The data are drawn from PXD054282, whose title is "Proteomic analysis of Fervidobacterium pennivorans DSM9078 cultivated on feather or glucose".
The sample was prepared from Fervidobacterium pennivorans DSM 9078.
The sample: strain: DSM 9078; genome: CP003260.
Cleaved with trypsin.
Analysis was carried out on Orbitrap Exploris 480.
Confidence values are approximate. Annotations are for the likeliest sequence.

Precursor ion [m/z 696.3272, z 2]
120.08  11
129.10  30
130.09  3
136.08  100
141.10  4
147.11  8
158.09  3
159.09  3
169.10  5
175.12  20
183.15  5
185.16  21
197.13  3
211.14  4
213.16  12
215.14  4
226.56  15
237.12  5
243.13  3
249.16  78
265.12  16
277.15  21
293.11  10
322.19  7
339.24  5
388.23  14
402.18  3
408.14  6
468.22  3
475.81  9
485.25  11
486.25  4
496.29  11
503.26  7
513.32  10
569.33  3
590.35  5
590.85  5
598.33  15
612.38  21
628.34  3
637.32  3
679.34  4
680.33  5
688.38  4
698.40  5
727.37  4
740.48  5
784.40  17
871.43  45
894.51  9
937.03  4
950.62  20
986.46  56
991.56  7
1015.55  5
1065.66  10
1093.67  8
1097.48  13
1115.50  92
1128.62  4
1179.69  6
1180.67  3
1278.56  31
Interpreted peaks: 175.12 y1 +R; 322.19 y2 +F; 485.25 y3 +Y; 598.33 y4 +I; 727.37 y5 +E; 784.40 y6 +G; 871.43 y7 +S; 986.46 y8 +D; 1115.50 y9 +E; 1278.56 y10 +Y; 277.15 b2 +IY; 158.09 y1-17; 468.22 y3-17; 1097.48 y9-18; 249.16 a2; 215.14 int. EI-28; 243.13 int. EI; 265.12 int. YE-28; 293.11 int. YE; 408.14 int. YED; 120.08 F immonium; 136.08 Y immonium
Best match: IYEDSGEIYFR
Probability correct: 99%
Modifications: none; Molecular formula: C64H90N14O21; Mass error: -0.5 ppm; Share of listed intensity explained: 64%; Source protein: Activator of Hsp90 ATPase homologue 1/2-like C-terminal domain-containing protein (Ferpe_1304, H9UCY8); Organism: Fervidobacterium pennivorans; Order taken from the database: none